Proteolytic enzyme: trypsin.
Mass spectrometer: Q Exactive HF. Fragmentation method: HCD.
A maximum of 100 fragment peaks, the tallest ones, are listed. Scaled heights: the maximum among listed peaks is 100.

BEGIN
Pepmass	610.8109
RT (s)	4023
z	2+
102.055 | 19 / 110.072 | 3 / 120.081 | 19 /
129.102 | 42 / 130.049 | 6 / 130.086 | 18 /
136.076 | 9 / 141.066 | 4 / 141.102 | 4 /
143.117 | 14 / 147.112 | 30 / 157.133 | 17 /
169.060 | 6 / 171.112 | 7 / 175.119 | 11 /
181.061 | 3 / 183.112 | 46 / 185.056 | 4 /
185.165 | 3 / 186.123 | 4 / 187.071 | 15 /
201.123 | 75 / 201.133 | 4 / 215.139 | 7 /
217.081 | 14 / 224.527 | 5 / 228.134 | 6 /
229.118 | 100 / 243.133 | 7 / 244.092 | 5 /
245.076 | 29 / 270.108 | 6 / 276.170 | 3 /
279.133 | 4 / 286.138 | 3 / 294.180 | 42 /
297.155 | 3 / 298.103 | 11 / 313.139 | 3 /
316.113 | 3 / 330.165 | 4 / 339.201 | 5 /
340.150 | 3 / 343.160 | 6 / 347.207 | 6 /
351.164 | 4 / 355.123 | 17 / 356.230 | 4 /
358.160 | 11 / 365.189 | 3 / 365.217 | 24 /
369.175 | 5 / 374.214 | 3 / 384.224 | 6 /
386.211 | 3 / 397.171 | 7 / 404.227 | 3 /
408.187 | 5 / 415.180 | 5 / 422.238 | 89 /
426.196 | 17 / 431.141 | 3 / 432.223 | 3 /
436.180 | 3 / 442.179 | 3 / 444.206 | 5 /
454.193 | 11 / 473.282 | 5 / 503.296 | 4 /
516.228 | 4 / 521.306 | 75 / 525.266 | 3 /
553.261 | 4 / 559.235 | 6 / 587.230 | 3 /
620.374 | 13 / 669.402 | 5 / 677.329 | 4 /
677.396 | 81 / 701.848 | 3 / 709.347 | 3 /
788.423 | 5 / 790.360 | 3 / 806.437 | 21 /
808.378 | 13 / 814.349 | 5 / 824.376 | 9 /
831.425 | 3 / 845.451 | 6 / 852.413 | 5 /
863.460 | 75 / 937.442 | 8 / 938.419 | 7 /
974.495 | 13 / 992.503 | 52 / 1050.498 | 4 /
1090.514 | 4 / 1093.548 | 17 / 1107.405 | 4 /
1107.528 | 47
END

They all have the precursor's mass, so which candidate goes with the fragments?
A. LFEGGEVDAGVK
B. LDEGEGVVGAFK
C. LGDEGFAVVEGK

B. Matched b and y ion counts: 3 for A, 15 for B and 7 for C.

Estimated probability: 99%
Annotated peaks:
- b2, 229.118
- y4, 422.238
- y7, 677.396
- y9, 863.460
- y5, 521.306
- a2, 201.123
- y10, 992.503
- y11, 1107.528
- y2, 294.180
- y1-H2O, 129.102
- y1, 147.112
- internal DE, 245.076
- y3, 365.217
- y8, 806.437
- immonium F, 120.081
- immonium E, 102.055
- y1-NH3, 130.086
- internal EG, 187.071
- internal DE-CO, 217.081
- y6, 620.374
- y10-H2O, 974.495
- b3, 358.160
- internal EGE-H2O, 298.103
- b4-H2O, 397.171
- internal VGA, 228.134
- internal GEGV, 343.160
- y9-H2O, 845.451
- y3-H2O, 347.207
- internal EG-H2O, 169.060
- y8-H2O, 788.423
- y7++, 339.201
- internal GEG, 244.092
- b4, 415.180
- a3, 330.165
- y4-H2O, 404.227
- internal DEGE, 431.141
- b3-H2O, 340.150
- internal EGV, 286.138
- y2-H2O, 276.170
- internal EGE, 316.113